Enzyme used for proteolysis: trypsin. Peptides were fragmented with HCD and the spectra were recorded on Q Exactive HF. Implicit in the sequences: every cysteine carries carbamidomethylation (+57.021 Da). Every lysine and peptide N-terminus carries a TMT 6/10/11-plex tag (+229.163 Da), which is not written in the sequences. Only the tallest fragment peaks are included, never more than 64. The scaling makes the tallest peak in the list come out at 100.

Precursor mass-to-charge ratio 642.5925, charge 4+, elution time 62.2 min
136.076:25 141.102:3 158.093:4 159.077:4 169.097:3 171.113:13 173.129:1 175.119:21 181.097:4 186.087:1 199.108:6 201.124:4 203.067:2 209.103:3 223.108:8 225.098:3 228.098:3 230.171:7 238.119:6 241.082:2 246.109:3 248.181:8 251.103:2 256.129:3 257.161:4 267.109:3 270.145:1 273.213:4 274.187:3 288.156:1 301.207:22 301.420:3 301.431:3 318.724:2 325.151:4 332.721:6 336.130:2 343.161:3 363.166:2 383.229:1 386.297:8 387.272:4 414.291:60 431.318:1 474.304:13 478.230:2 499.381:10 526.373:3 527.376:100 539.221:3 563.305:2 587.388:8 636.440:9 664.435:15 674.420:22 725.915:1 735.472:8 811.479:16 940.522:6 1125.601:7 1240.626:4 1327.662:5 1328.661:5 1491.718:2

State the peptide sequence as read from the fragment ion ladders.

For precursor m/z 642.5925 and charge 4+: neutral mass 2566.341 Da.

y series | from C-terminus | start H2O + H+ (19.018):
y1 175.119: +156.101 = R
y2 274.187: +99.068 = V
y3 387.272: +113.085 = L/I
y4 474.304: +87.032 = S
y5 587.388: +113.084 = L/I
y6 674.420: +87.032 = S
y7 811.479: +137.059 = H
y8 940.522: +129.043 = E
y10 1125.601: +185.079 = possibly A + N, or G + Q (order not shown)
y11 1240.626: +115.025 = D
y12 1327.662: +87.036 = S
Delta (MH+ - last y): 1239.69 = a gap, not read here

Stepping through the b ions from the N-terminus, beginning from a proton (1.007):
b1 301.207: +300.200 = A with the terminal +229.16
b2 414.291: +113.084 = L/I
b3 527.376: +113.085 = L/I
b4 664.435: +137.059 = H
b5 735.472: +71.037 = A

Across the two ladders, b 735.472 to the complement of y 1327.662: 505.22 = a gap, not read here

So far the sequence reads ALLHA<505.22>SD<185.079>EHSLSLVR, with masses in place of the unread parts. L stands for leucine or isoleucine, which have the same mass.

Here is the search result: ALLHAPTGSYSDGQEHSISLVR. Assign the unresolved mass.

505.22 Da is PTGSY, whose residues add up to 505.217.
185.079 Da is GQ, whose residues add up to 185.080.
The whole peptide comes to 2566.334 Da, against 2566.341 measured.

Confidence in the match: 0.99
Fragment assignments: 175.119 is y1, 274.187 is y2, 387.272 is y3, 474.304 is y4, 587.388 is y5, 674.420 is y6, 811.479 is y7, 940.522 is y8, 1125.601 is y10, 563.305 is y10 2+, 1240.626 is y11, 1327.662 is y12, 301.207 is b1, 414.291 is b2, 527.376 is b3, 664.435 is b4, 332.721 is b4 2+, 735.472 is b5, 158.093 is y1-NH3, 257.161 is y2-NH3, 273.213 is a1, 386.297 is a2, 499.381 is a3, 636.440 is a4, 141.102 is internal AP-CO, 159.077 is internal TG, 169.097 is internal AP, 171.113 is internal PT-CO, 173.129 is internal SI-CO, 181.097 is internal PT-H2O, 186.087 is internal GQ, 199.108 is internal PT, 201.124 is internal SI, 203.067 is internal SD, 209.103 is internal HA, 223.108 is internal SY-CO, 225.098 is internal HS, 228.098 is internal TGS-H2O, 238.119 is internal PTG-H2O, 246.109 is internal TGS, 251.103 is internal SY, 256.129 is internal PTG, 267.109 is internal EH, 270.145 is internal APT, 288.156 is internal SIS, 343.161 is internal PTGS, 136.076 is immonium Y, 230.171 is whole tag, 1328.661 is y12 isotope